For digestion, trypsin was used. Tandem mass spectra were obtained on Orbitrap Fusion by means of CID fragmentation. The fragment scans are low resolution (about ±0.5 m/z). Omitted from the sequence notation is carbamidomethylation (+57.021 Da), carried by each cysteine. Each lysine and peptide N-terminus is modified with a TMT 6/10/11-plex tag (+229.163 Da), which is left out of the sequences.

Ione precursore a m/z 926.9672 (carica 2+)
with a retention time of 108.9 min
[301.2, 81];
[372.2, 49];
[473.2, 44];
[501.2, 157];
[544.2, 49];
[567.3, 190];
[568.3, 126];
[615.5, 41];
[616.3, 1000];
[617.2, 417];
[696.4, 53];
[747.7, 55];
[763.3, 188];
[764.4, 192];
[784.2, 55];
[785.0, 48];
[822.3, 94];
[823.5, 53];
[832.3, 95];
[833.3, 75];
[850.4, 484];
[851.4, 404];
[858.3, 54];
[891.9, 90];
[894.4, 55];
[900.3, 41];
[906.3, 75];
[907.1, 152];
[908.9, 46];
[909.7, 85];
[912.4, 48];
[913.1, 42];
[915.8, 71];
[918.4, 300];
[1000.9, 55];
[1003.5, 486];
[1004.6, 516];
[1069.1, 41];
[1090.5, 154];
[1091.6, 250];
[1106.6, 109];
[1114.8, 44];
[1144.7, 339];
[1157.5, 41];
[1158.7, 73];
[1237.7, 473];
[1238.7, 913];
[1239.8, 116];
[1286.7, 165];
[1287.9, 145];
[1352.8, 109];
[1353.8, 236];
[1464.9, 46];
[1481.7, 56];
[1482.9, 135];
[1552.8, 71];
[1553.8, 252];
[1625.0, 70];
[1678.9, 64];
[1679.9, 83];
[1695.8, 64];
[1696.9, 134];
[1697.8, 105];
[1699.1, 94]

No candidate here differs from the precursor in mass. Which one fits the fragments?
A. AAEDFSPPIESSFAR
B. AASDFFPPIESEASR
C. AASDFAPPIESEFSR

Choose A, AAEDFSPPIESSFAR. The b and y ions that match come to 18 for A, 5 for B and 5 for C.

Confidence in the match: almost certain, 99%
Peaks accounted for:
b4 616.3
y9 1003.5
b6 850.4
y11 1237.7
b4 M+1 617.2
y5 567.3
b5 763.3
b10 1286.7
b3 501.2
y10 1090.5
b10 M+1 1287.9
y12 1352.8
b6-H2O 832.3
a6 822.3
b14 M+1 1679.9
b1 301.2
y8 906.3
y14 1552.8
b14 1678.9
y13 1481.7
y6 696.4
b2 372.2
a3 473.2
b9 1157.5